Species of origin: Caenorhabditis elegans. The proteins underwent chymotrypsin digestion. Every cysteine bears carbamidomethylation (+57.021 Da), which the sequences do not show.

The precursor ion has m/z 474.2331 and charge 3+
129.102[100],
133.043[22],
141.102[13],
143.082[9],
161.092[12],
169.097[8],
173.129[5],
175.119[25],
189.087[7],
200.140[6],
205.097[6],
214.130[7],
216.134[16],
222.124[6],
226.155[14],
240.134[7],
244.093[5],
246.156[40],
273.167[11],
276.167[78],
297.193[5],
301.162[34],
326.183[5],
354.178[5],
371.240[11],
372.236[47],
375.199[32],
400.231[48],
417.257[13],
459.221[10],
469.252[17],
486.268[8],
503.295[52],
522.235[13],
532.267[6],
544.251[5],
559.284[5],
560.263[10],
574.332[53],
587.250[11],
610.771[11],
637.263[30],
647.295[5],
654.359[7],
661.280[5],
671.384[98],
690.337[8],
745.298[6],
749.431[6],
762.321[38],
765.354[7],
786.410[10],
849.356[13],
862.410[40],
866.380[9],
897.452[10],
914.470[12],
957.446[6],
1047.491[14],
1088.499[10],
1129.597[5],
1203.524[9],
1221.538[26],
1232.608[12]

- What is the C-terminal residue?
  R (arginine).

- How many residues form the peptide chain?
  Peptide length = 13 residues.

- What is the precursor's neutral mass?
  Subtract 1.00728 from the m/z and multiply the result by 3: 1419.677 Da.

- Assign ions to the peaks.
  [(276.17, "y2"), (862.41, "y7"), (637.26, "y5"), (175.12, "y1"), (1047.49, "y9"), (522.24, "y4"), (161.09, "a2"), (1232.61, "y11"), (587.25, "internal PKDMD"), (765.35, "y6"), (189.09, "b2"), (559.28, "b6")]

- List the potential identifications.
  STGKGQPKDMDTR
Estimated confidence: very high, 99%
Not ruled out: none

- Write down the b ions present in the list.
  b2 and b6.

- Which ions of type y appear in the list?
  y1, y2, y4, y5, y6, y7, y9 and y11.

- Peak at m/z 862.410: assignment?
  The peak at m/z 862.410 is assigned to y7, which represents the last 7 residues (PKDMDTR), charge 1+.